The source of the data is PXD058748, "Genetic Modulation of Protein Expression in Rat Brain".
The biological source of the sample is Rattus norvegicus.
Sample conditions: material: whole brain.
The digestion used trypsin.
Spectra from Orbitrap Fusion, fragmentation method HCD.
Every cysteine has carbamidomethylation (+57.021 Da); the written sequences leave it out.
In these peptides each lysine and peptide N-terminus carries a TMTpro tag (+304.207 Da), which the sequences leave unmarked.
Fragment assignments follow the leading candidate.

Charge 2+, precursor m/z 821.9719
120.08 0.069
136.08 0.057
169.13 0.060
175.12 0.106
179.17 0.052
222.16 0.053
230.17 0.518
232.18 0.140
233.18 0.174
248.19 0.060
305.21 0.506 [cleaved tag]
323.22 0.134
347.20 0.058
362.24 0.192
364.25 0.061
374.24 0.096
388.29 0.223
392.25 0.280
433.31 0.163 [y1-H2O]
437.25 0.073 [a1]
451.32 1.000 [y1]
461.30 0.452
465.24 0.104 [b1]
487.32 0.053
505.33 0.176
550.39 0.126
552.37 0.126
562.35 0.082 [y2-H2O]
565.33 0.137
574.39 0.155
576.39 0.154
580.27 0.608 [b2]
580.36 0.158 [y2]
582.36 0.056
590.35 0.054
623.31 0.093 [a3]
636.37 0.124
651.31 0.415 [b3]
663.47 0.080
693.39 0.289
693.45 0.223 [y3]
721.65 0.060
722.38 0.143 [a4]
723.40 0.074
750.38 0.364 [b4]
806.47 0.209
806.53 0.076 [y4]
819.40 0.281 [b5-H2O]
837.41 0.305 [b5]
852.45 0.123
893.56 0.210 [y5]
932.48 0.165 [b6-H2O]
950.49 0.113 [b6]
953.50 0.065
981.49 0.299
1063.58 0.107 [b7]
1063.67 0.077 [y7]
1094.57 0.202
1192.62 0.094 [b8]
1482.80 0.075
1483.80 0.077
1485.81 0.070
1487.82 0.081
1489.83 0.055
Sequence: CDAVSILEK
ID confidence: near certain
Calculated monoisotopic mass: 1641.9257 Da
Intensity explained: 48%
Bonds covered: 8 of 8
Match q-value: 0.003
Measured neutral mass: 1641.929 Da
Order not shown by the fragments: none